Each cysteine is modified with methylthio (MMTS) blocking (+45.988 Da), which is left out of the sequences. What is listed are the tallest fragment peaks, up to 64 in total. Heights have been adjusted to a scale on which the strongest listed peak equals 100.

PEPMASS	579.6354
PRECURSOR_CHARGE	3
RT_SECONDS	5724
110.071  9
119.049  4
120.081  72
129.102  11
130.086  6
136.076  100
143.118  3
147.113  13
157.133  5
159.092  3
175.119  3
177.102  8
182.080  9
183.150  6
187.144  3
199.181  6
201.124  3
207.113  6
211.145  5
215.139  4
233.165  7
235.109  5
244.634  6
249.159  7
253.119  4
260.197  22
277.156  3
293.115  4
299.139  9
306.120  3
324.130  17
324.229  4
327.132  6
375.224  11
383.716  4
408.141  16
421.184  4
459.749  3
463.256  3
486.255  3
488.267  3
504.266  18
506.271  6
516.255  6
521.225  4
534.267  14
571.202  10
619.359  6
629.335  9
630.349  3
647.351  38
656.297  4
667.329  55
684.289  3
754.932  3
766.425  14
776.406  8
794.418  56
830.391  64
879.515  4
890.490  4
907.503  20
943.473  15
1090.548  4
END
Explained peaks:
110.071  immonium H
120.081  immonium F
129.102  y1-H2O
130.086  y1-NH3
136.076  immonium Y
147.113  y1
183.150  int. PI-CO
211.145  int. PI
249.159  int. LY-CO
260.197  y2
277.156  int. LY
293.115  int. YE
299.139  int. YY-CO
306.120  b3-H2O
324.130  b3
324.229  int. PIL
327.132  int. YY
375.224  y3
408.141  int. YED
421.184  b4
486.255  y4-H2O
504.266  y4
506.271  a5
516.255  b5-H2O
521.225  int. YEDL
534.267  b5
571.202  int. YYED
619.359  a6
629.335  b6-H2O
647.351  b6
667.329  y5
766.425  a7
776.406  b7-H2O
794.418  b7
830.391  y6
907.503  b8
943.473  y7
1090.548  y8
Ranked matches:
#1 EGHPILFLYYEDLK (confidence 0.99)
Calculated mass: 1735.8821 Da
Share of listed intensity explained: 86%
Cleavages seen: 11 of 13
Protein: Sulfotransferase 1B1 (Sult1b1, P52847)
Position in protein: 185-198
Species: Rattus norvegicus
Measured neutral mass: 1735.884 Da
Order taken from the database: E1-H3

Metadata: Species of origin: Rattus norvegicus. Liver powder solubilised in 1% SDS, reduced with TCEP, alkylated with MMTS, SP4 cleanup, Lys-C/trypsin digestion, C18 desalting; 50 cm C18 nanoLC, 120 min gradient, Orbitrap Exploris 480 DDA with FAIMS (-40/-60 V). The sample: strain: BXH6 recombinant inbred; material: liver; genotype: wild type. Cleaved with trypsin. The spectra come from Orbitrap Exploris 480, and fragmentation was by HCD.